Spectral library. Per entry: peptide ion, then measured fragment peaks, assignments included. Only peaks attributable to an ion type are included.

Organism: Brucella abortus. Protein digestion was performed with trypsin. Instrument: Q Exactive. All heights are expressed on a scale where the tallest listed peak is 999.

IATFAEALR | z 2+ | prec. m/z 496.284
120.081,151 imm. F; 157.134,398 a2; 175.120,243 y1; 185.129,421 b2; 191.119,16 int(FA-CO); 219.114,26 int(FA);
221.129,370 int(TF-CO); 231.114,87 int(TF-H2O); 249.124,90 int(TF); 268.166,90 b3-H2O; 271.176,48 y2-NH3; 272.124,57 int(AEA);
286.176,74 b3; 288.203,21 y2; 302.149,57 int(ATF-H2O); 320.162,45 int(ATF); 342.215,40 y3-NH3; 353.697,25 y6++;
359.241,197 y3; 391.201,16 int(ATFA); 395.217,40 y7-H2O++; 430.737,150 y8-H2O++; 470.272,19 y4-H2O; 488.284,270 y4;
542.295,20 y5-NH3; 559.321,889 y5; 706.390,531 y6; 789.432,16 y7-H2O; 807.438,999 y7; 860.464,140 y8-H2O;
878.467,581 y8
Estimated probability: 0.99